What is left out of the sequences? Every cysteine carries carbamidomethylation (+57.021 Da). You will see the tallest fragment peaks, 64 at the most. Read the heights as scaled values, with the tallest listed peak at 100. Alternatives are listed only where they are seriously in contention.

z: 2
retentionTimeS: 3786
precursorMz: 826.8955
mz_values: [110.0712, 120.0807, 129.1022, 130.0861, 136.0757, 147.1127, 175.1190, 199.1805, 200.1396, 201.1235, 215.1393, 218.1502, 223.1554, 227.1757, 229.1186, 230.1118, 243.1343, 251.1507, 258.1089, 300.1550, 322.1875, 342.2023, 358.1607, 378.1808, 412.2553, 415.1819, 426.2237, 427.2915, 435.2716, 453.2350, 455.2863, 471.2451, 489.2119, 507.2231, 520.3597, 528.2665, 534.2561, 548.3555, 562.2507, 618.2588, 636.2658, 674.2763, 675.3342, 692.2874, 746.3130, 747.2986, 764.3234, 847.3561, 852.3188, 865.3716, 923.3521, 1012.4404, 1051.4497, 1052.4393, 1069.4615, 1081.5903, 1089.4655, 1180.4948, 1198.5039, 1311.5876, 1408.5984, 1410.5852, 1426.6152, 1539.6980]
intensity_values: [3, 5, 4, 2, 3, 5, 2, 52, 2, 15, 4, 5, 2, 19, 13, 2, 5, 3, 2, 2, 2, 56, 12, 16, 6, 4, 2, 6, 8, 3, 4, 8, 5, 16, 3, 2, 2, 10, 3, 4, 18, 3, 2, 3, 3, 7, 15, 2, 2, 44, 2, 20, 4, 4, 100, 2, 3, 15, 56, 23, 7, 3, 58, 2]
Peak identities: {"147.11": "y1 +K", "218.15": "y2 +A", "378.18": "y3 +C", "507.22": "y4 +E", "636.27": "y5 +E", "764.32": "y6 +Q", "865.37": "y7 +T", "1012.44": "y8 +F", "1069.46": "y9 +G", "1198.50": "y10 +E", "1311.59": "y11 +L", "1426.62": "y12 +D", "1539.70": "y13 +I", "227.18": "b2 +LI", "342.20": "b3 +D", "455.29": "b4 +L", "129.10": "y1-H2O", "130.09": "y1-NH3", "200.14": "y2-H2O", "201.12": "y2-NH3", "489.21": "y4-H2O", "618.26": "y5-H2O", "746.31": "y6-H2O", "747.30": "y6-NH3", "847.36": "y7-H2O", "1051.45": "y9-H2O", "1052.44": "y9-NH3", "1180.49": "y10-H2O", "1408.60": "y12-H2O", "199.18": "a2", "427.29": "a4", "215.14": "int. LE-CO", "229.12": "int. ID", "230.11": "int. TQ", "243.13": "int. LE", "258.11": "int. QE", "300.16": "int. LEG", "358.16": "int. DLE", "415.18": "int. DLEG", "471.25": "int. IDLE", "120.08": "imm F"}
First choice: LIDLEGFTQEECAK - firm
Monoisotopic mass: 1651.7763 Da
Error: +0.1 ppm
Explained intensity: 90%
Cleavages seen: 13 of 13
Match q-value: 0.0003
Neutral mass: 1651.776 Da
Order not shown by the fragments: none

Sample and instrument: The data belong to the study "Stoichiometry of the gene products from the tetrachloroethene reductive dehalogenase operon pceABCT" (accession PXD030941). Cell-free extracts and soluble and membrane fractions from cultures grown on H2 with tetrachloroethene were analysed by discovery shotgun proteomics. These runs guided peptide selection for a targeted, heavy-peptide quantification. Proteolytic enzyme: trypsin. Note that the instrument was Orbitrap Exploris 480.